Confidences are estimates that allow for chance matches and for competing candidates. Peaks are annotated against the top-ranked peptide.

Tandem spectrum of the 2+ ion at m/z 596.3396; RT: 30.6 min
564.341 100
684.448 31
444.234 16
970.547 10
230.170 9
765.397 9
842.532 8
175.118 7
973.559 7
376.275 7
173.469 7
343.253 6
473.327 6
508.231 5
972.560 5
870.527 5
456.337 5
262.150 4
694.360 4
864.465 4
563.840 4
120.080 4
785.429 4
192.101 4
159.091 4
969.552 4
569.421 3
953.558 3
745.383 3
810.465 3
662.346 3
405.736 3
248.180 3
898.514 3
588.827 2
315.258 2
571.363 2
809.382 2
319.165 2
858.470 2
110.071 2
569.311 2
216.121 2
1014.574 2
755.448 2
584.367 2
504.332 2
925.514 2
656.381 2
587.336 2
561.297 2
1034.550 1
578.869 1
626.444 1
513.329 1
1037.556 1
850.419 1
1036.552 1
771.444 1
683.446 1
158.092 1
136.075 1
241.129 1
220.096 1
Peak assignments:
precursor-CH4SO++: 564.341
b4+: 684.448
y3-CH4SO+: 444.234
tag ion: 230.170
a5+: 842.532
y1+: 175.118
b1+: 343.253
y3+: 508.231
b5+: 870.527
b2+: 456.337
y6-CH4SO+: 785.429
imm. W: 159.091
b3+: 569.421
b6-CH4SO+: 953.558
a1+: 315.258
precursor-H2O++: 587.336
y1-NH3+: 158.092
Putative peptide: (tmt)-LLLDWM(ox)R (confidence 0.99)
Mods: a TMT 6/10/11-plex tag on the N-terminus and oxidation on M6
Chemical formula: C52[13C]4H91N12[15N]O13S
Precursor mass error: -3.2 ppm
Matched intensity: 61%
Bond coverage: 6 of 6
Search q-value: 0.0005
Source protein: Thioredoxin domain-containing protein (CTHT_0038460, G0S8L0)
Taxon: Chaetomium thermophilum
Measured neutral mass: 1190.665 Da

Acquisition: Sample source (organism): Thermochaetoides thermophila. The sample: strain: CGMCC 3.17990; material: mycelium; medium: CCM medium; time: 3 days growth; temperature: 30, 50 and 55 °C mixed in one TMT set; fraction: 6. For digestion, trypsin was used. Measured on Q Exactive Plus (HCD).